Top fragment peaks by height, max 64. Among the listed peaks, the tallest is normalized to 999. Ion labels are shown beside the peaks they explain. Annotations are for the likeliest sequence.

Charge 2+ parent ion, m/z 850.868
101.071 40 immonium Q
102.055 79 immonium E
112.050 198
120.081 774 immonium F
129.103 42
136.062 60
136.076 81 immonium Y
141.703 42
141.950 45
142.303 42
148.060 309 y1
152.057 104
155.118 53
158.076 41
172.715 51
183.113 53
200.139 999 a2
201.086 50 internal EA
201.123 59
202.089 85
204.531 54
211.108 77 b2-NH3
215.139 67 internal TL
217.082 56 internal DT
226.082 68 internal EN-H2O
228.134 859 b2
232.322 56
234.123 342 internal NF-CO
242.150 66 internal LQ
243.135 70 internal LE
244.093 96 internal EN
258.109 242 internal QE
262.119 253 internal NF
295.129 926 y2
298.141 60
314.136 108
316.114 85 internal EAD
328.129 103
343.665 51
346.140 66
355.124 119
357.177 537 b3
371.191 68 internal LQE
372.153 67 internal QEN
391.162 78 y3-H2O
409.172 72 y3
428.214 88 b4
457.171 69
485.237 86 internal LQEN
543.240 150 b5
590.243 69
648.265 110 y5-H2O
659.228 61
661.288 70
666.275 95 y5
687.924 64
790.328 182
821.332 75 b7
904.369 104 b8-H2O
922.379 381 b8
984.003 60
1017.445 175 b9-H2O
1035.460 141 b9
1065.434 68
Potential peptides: {"NLEADYDTLQENFE": 0.99}
PTMs: none | Share of listed intensity explained: 78% | Cleavages seen: 10 of 13 | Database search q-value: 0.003 | Measured neutral mass: 1699.721 Da | Peptide ends: one end was not made by the enzyme | Stretches of unproven order: N1-L2, Y6-D7, Q10-E11

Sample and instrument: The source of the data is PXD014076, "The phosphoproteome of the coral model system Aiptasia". This sample is of Exaiptasia diaphana origin. Experimental condition: material: whole anemones; extract: TiO2 phosphopeptide enrichment after high pH fractionation. Cleavage enzyme: trypsin. The software merged each recognised isotope cluster into one peak at charge 1.